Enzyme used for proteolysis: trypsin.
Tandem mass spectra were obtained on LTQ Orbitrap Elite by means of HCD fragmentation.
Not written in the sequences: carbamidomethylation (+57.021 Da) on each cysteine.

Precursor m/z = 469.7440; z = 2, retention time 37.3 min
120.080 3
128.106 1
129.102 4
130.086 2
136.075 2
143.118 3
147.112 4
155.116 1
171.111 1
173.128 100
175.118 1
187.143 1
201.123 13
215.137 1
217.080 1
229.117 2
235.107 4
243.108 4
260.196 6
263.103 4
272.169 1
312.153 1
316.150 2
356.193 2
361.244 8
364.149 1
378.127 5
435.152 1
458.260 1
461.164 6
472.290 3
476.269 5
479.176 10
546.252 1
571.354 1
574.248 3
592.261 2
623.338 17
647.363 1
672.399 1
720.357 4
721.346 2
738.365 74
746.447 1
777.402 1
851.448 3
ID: SLDFDTLK
Probability correct: 0.99
Modifications: none | Molecular formula: C42H67N9O15 | Theoretical neutral mass: 937.4757 Da | Precursor mass error: -2.4 ppm | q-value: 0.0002 | Neutral mass: 937.473 Da
Ion assignments:
y1	147.11
y2	260.20
y3	361.24
y4	476.27
y5	623.34
y6	738.37
y7	851.45
b2	201.12
b3	316.15
y1-H2O	129.10
y1-NH3	130.09
y4-H2O	458.26
y6-H2O	720.36
y6-NH3	721.35
a2	173.13
TL-CO internal	187.14
TL internal	215.14
DT internal	217.08
LD internal	229.12
DF-CO internal	235.11
DF internal	263.10
FDT internal	364.15
DFD internal	378.13
DFDT internal	479.18
immonium F	120.08